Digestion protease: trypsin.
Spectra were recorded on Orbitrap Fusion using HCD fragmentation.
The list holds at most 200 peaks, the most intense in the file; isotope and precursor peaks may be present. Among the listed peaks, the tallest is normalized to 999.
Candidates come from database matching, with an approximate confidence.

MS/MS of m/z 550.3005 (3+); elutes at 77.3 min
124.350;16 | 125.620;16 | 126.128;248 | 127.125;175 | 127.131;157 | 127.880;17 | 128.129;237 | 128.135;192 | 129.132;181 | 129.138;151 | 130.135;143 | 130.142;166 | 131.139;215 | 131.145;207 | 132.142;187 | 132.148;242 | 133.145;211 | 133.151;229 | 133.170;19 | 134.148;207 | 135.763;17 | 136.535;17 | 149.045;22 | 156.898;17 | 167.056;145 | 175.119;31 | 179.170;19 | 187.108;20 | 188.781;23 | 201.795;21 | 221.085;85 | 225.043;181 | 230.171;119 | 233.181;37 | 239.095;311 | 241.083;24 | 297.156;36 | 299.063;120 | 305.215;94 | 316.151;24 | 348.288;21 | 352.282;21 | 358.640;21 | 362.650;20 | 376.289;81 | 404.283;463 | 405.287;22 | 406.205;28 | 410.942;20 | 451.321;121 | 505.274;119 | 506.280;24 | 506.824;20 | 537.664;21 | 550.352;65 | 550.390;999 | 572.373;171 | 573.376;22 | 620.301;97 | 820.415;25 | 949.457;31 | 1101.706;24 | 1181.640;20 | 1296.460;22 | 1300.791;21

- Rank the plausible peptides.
  [TMTpro]-VPAQESLDVSGSR
Reliability: 0.99
Not ruled out: none found

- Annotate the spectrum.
  y1 at 175.119 | y4 at 406.205 | y5 at 505.274 | y6 at 620.301 | y8 at 820.415 | y9 at 949.457 | b1 at 404.283 | b3 at 572.373 | a1 at 376.289 | internal-PAQ at 297.156 | internal-SLD at 316.151 | whole tag at 305.215 | reporter ion at 126.128 | reporter ion at 127.125 | reporter ion at 127.131 | reporter ion at 128.129 | reporter ion at 128.135 | reporter ion at 129.132 | reporter ion at 129.138 | reporter ion at 130.135 | reporter ion at 130.142 | reporter ion at 131.139 | reporter ion at 131.145 | reporter ion at 132.142 | reporter ion at 132.148 | reporter ion at 133.145 | reporter ion at 133.151 | reporter ion at 134.148 | b1 isotope at 405.287 | y5 isotope at 506.280 | b3 isotope at 573.376

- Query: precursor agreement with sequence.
  theoretical_mz=550.2990; error=+2.7 ppm.

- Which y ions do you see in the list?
  y1, y4, y5, y6, y8 and y9.

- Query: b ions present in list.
  b1 and b3.

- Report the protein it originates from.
  Cyclin-dependent kinase inhibitor 1B (Cdkn1b, A0ABK0LCD0), residues 116 to 128.